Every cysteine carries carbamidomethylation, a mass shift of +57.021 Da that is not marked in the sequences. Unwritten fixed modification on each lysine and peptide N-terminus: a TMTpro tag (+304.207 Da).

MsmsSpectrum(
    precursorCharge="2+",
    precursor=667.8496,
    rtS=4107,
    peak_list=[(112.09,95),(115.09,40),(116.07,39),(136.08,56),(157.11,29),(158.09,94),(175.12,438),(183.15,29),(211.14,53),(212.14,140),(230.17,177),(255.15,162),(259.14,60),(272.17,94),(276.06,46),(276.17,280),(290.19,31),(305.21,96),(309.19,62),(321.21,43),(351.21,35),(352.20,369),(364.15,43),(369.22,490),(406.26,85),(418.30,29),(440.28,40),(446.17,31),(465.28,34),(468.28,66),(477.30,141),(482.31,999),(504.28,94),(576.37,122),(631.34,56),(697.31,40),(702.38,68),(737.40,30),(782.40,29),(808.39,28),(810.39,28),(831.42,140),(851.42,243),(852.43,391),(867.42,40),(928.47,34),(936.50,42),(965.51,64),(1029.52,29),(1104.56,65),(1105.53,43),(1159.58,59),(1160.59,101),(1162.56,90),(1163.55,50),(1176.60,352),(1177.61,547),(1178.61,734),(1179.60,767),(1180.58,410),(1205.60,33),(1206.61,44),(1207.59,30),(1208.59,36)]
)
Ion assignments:
y1+	175.12
y2+	276.17
y4+	504.28
y7+	867.42
b1+	468.28
b2+	631.34
b3+	702.38
b4+	831.42
b7+	1160.59
y1-H2O+	157.11
y1-NH3+	158.09
y2-NH3+	259.14
a1+	440.28
immonium R-NH3	112.09
immonium Y	136.08
intact tag	305.21
Peptide call: YYAEVETR
Confidence: 0.99
Not ruled out: none in contention
Monoisotopic mass: 1333.6839 Da
Error: +0.6 ppm
Bond coverage: 6 of 7
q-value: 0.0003
Residues the ladder does not order: V5-E6
Further peaks fit a co-eluting peptide: TAVCDIPPR (2+, m/z 666.87): y2+ 272.17, y3+ 369.22, b2+ 477.30, y4+ 482.31, b3+ 576.37, b5+ 851.42

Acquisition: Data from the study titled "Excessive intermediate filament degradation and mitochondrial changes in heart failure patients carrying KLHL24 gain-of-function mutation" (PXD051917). Organism(s): Homo sapiens. Peptides were produced with trypsin as the protease. Precursors were fragmented using HCD; instrument: Orbitrap Exploris 480.